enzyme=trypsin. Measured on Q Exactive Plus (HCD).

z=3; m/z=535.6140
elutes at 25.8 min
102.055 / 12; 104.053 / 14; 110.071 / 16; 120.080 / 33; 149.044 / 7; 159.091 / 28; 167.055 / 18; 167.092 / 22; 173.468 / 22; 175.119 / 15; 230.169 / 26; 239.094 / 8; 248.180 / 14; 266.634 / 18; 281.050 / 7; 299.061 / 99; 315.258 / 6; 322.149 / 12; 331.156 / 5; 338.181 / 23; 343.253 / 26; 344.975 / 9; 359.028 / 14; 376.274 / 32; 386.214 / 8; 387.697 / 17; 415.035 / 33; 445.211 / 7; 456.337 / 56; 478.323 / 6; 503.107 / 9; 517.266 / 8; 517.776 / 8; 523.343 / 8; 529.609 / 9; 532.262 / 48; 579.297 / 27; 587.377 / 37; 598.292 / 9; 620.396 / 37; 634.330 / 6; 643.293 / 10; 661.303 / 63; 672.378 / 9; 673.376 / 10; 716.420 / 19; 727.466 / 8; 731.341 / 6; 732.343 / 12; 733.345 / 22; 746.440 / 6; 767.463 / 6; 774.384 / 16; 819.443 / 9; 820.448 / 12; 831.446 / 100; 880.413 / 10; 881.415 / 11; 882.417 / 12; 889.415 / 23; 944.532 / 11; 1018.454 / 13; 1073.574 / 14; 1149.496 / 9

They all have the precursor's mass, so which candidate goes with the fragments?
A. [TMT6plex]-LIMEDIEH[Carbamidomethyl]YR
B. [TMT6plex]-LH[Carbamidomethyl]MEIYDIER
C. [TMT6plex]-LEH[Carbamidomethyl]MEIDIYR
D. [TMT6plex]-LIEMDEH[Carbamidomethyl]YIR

The answer is [TMT6plex]-LIMEDIEH[Carbamidomethyl]YR, option A.

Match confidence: 90%
Matched peaks:
102.055	Imm-E
104.053	Imm-M
110.071	Imm-H
175.119	y1
230.169	cleaved tag
266.634	y3^2
315.258	a1
322.149	y4-H2O^2
331.156	y4^2
338.181	y2
343.253	b1
387.697	y5^2
445.211	y6^2
456.337	b2
529.609	p-H2O^3
532.262	y3
587.377	b3
634.330	b8^2
643.293	y4-H2O
661.303	y4
716.420	b4
774.384	y5
831.446	b5
889.415	y6
944.532	b6
1018.454	y7
1073.574	b7
1149.496	y8